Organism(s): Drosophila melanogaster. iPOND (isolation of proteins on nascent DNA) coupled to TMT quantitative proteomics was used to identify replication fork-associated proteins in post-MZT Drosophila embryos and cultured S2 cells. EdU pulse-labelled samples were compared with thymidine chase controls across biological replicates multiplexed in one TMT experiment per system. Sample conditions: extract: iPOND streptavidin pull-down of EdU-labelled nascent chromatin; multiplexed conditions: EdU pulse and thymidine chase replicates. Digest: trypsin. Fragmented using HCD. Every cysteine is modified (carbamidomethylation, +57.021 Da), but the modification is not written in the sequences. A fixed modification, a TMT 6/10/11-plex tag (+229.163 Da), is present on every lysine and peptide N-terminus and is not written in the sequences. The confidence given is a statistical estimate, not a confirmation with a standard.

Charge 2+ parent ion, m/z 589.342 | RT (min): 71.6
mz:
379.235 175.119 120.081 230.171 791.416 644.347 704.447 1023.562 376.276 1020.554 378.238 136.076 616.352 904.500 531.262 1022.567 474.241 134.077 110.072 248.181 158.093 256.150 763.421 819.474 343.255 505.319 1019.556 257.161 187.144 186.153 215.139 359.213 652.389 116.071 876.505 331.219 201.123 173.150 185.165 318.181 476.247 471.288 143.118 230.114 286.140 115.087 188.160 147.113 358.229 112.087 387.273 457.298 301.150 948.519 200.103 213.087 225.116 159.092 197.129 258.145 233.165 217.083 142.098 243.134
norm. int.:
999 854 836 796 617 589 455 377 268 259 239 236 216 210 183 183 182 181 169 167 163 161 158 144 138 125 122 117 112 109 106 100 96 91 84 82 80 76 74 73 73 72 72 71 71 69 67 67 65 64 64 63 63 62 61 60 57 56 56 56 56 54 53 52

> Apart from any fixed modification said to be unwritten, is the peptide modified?
None to report.

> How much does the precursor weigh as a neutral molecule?
The expression (m/z − 1.00728) × 2 evaluates to 1176.669 Da.

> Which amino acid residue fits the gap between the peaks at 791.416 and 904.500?
The gap amounts to 113.084; the matching residue is leucine or isoleucine (L/I) at residue mass 113.084.

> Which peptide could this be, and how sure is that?
EDGLFLVR, 99%

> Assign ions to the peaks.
[(175.119, "y1"), (387.273, "y3"), (704.447, "y6"), (819.474, "y7"), (359.213, "b1"), (474.241, "b2"), (531.262, "b3"), (644.347, "b4"), (791.416, "b5"), (904.500, "b6"), (158.093, "y1-NH3"), (257.161, "y2-NH3"), (331.219, "a1"), (616.352, "a4"), (763.421, "a5"), (876.505, "a6"), (286.140, "internal-DGL"), (318.181, "internal-GLF"), (112.087, "immonium R-NH3"), (120.081, "immonium F"), (230.171, "whole tag")]

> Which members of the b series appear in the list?
b1, b2, b3, b4, b5 and b6.

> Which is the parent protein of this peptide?
Tyrosine-protein kinase (Csk, Q8INJ8), residues 702 to 709; the same sequence is also encoded elsewhere (other genes: 1).

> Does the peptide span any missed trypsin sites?
Missed cleavages: none.